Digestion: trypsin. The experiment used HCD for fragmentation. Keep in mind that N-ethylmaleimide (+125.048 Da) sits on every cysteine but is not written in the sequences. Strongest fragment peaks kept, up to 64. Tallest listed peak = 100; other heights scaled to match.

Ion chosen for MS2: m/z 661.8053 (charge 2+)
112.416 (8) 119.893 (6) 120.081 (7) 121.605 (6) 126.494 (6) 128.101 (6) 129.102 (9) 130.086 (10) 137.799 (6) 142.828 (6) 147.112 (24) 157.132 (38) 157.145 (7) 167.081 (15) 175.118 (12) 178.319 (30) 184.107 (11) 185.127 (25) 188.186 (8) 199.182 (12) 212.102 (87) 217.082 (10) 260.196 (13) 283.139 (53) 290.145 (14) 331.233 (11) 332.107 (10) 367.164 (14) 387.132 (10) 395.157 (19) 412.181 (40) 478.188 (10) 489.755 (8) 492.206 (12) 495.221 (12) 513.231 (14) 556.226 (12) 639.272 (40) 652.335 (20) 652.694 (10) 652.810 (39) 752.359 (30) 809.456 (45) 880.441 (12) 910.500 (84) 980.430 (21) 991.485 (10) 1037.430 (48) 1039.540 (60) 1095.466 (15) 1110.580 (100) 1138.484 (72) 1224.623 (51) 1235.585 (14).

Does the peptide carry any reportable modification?
No, nothing to report.

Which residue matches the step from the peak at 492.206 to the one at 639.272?
Gap 147.066: phenylalanine (F), residue mass 147.068.

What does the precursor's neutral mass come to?
It comes to 1321.596 Da, via (m/z − 1.00728) × 2.

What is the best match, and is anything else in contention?
ALTGCIFSDDR (prob. 99%)

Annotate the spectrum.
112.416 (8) [n/a] 119.893 (6) [n/a] 120.081 (7) [immonium F] 121.605 (6) [n/a] 126.494 (6) [n/a] 128.101 (6) [n/a] 129.102 (9) [n/a] 130.086 (10) [n/a] 137.799 (6) [n/a] 142.828 (6) [n/a] 147.112 (24) [n/a] 157.132 (38) [a2] 157.145 (7) [n/a] 167.081 (15) [n/a] 175.118 (12) [y1] 178.319 (30) [n/a] 184.107 (11) [n/a] 185.127 (25) [b2] 188.186 (8) [n/a] 199.182 (12) [n/a] 212.102 (87) [n/a] 217.082 (10) [n/a] 260.196 (13) [n/a] 283.139 (53) [n/a] 290.145 (14) [y2] 331.233 (11) [n/a] 332.107 (10) [n/a] 367.164 (14) [n/a] 387.132 (10) [int TGC] 395.157 (19) [n/a] 412.181 (40) [n/a] 478.188 (10) [n/a] 489.755 (8) [n/a] 492.206 (12) [y4] 495.221 (12) [n/a] 513.231 (14) [n/a] 556.226 (12) [n/a] 639.272 (40) [y5] 652.335 (20) [n/a] 652.694 (10) [n/a] 652.810 (39) [parent-H2O++] 752.359 (30) [y6] 809.456 (45) [n/a] 880.441 (12) [n/a] 910.500 (84) [n/a] 980.430 (21) [y7] 991.485 (10) [n/a] 1037.430 (48) [y8] 1039.540 (60) [n/a] 1095.466 (15) [n/a] 1110.580 (100) [n/a] 1138.484 (72) [y9] 1224.623 (51) [n/a] 1235.585 (14) [n/a].